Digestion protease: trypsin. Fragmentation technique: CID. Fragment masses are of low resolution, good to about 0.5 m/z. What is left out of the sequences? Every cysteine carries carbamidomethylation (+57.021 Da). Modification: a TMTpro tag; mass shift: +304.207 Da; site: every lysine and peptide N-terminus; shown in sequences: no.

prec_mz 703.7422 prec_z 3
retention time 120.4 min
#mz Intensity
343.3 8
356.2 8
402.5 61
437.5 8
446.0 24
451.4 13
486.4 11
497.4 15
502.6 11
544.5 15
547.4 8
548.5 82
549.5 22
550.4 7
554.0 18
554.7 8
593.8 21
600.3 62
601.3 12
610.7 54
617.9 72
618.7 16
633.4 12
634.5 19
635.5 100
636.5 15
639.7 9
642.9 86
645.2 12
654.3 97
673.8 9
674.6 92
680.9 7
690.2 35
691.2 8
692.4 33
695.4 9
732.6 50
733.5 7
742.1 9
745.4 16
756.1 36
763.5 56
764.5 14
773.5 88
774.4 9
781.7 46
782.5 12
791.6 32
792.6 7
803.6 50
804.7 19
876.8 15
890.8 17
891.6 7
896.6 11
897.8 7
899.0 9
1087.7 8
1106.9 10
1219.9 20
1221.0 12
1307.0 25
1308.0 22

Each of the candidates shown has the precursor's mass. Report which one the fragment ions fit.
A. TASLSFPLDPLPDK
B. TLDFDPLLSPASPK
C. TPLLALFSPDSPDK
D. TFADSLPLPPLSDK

Which one? B, TLDFDPLLSPASPK. Tally of matched b and y ions: 6 for A, 14 for B, 3 for C and 1 for D.

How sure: near certain, 99%
Assigned peaks: {"y3": 635.5, "b9++": 654.3, "y2": 548.5, "y5++": 402.5, "b4-H2O": 763.5, "b8++": 610.7, "y5": 803.6, "b12++": 781.7, "b9": 1307.0, "y6++": 446.0, "b9 iso1": 1308.0, "y2 iso1": 549.5, "b8": 1219.9, "b3": 634.5, "y5 iso1": 804.7, "b7++": 554.0, "y6": 890.8, "b6++": 497.4, "y3 iso1": 636.5, "b4-H2O iso1": 764.5, "y1": 451.4, "b8 iso1": 1221.0, "y7++": 502.6, "b5": 896.6, "b5 iso1": 897.8, "y6 iso1": 891.6}